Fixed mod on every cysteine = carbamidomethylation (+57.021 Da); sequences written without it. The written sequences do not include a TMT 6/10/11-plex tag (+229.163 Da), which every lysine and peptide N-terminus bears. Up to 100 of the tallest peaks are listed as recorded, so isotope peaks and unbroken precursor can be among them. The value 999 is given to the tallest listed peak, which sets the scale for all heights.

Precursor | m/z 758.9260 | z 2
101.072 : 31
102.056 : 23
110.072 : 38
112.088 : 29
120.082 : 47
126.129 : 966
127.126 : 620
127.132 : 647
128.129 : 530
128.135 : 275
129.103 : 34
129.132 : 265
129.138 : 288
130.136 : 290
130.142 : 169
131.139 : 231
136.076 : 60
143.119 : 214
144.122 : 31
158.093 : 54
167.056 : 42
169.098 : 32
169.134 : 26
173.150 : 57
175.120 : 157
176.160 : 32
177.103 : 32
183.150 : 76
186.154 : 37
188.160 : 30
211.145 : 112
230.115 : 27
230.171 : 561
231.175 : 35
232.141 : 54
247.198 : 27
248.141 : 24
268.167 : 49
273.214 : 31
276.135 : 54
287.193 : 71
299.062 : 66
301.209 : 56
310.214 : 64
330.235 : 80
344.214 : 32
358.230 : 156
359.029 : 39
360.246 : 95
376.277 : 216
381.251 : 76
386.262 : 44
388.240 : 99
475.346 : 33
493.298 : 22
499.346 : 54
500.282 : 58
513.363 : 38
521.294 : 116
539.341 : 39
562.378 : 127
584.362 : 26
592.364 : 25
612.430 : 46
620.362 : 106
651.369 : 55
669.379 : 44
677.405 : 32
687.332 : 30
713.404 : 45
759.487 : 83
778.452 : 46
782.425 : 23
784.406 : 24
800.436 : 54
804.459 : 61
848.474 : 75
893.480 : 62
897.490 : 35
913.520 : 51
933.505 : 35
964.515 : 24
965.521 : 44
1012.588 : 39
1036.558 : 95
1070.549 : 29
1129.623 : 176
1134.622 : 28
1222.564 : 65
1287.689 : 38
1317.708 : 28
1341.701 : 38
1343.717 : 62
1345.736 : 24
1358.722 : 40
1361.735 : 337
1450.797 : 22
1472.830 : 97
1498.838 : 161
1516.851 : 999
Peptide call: GTPVESLVTQTR (prob. 0.90)
Chemical formula: C62[13C]4H114N17[15N]O22 | Precursor mass error: -5.6 ppm | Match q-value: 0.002 | Taxon: Cupriavidus necator
Annotation: {"101.07": "Q immonium", "102.06": "E immonium", "112.09": "R-NH3 immonium", "126.13": "reporter ion", "127.13": "reporter ion", "127.13": "reporter ion", "128.13": "reporter ion", "128.14": "reporter ion", "129.13": "reporter ion", "129.14": "reporter ion", "130.14": "reporter ion", "130.14": "reporter ion", "131.14": "reporter ion", "158.09": "y1-NH3", "175.12": "y1", "230.17": "cleaved tag", "231.18": "cleaved tag iso1", "287.19": "b1", "360.25": "a2", "388.24": "b2", "584.36": "b4", "713.40": "b5", "782.43": "b6-H2O", "800.44": "b6", "804.46": "y7", "913.52": "b7", "933.51": "y8", "1012.59": "b8", "1129.62": "y10", "1516.85": "precursor"}

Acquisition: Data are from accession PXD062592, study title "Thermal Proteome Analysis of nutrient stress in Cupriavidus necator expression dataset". The sample material stems from Cupriavidus necator H16. Enzyme: trypsin. The experiment used Q Exactive as its mass spectrometer. Peaks come from MaxQuant's processed lists, in which most multiply charged fragments are given as 1+.